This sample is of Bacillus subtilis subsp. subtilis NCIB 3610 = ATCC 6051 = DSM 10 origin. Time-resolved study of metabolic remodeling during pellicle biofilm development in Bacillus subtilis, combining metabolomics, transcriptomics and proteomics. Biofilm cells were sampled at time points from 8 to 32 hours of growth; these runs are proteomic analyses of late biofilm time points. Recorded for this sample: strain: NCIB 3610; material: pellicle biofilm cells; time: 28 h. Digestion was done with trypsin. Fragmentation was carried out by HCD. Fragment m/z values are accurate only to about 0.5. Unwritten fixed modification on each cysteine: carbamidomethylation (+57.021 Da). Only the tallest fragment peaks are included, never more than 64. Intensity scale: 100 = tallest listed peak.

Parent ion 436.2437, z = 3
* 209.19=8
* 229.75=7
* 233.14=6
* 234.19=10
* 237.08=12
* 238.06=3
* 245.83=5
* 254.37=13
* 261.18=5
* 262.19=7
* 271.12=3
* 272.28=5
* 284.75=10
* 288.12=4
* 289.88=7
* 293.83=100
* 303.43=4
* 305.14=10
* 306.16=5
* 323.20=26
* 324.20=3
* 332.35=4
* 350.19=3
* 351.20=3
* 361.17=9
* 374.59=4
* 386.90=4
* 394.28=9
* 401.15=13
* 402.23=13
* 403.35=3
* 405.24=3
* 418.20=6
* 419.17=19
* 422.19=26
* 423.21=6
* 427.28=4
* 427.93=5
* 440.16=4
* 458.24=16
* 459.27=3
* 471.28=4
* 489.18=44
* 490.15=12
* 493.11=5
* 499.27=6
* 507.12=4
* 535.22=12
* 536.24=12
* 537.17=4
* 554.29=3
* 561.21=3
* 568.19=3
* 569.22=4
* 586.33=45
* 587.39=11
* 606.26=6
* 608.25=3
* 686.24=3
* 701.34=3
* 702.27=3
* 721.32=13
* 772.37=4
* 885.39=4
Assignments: y3 402.23; y4 489.18; y5 586.33; y5++ 293.83; y6 701.34; y7 772.37; y8 885.39; b3 323.20; b4 422.19; b5 535.22; b6 606.26; b7 721.32; b7++ 361.17; y4-H2O 471.28; b3-H2O 305.14; b8-NH3++ or b8-H2O++ 401.15; y3 iso1 403.35; b4 iso1 423.21; y4 iso1 490.15; y5 iso1 587.39
Candidates, best first:
1. GQHVIADPSVRK - good
Formula: C56H95N19O17; Calculated monoisotopic mass: 1305.7153 Da; Share of listed intensity explained: 59%; Protein's organism: Bacillus subtilis; Measured neutral mass: 1305.709 Da; Order taken from the database: G1-H3, V10-K12